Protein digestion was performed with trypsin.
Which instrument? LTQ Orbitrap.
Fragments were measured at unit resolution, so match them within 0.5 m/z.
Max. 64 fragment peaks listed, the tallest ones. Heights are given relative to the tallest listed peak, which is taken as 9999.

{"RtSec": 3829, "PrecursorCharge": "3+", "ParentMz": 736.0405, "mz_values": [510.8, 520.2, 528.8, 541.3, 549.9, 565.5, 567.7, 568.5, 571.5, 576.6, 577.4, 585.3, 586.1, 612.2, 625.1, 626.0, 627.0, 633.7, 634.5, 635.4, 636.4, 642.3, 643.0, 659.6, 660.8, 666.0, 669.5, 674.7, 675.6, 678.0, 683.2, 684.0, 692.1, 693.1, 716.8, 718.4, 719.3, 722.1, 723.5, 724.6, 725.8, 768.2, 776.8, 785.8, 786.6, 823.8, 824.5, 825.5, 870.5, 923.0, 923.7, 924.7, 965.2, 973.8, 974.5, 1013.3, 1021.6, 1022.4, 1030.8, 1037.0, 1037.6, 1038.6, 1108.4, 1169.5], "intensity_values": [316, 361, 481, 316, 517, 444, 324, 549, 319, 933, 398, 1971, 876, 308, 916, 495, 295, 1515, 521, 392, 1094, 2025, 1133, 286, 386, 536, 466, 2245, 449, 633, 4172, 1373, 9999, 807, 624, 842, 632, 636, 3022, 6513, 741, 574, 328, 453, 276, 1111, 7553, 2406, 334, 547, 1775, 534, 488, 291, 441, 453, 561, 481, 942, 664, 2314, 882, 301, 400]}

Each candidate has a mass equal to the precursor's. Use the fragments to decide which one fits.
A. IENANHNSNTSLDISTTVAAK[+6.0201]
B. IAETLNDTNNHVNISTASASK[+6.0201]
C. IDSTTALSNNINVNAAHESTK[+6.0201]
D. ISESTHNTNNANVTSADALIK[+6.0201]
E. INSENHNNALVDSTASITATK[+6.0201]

D, peptide ISESTHNTNNANVTSADALIK[+6.0201]. Matched b and y ions per candidate: 1 for A, 5 for B, 1 for C, 17 for D and 5 for E.

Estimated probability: 0.99
Fragment annotation:
- 565.5: y5
- 636.4: y6
- 723.5: y7
- 824.5: y8
- 923.7: y9
- 1037.6: y10
- 870.5: b8
- 549.9: b10 2+
- 1169.5: b11
- 585.3: b11 2+
- 642.3: b12 2+
- 692.1: b13 2+
- 825.5: y8 13C
- 924.7: y9 13C
- 1038.6: y10 13C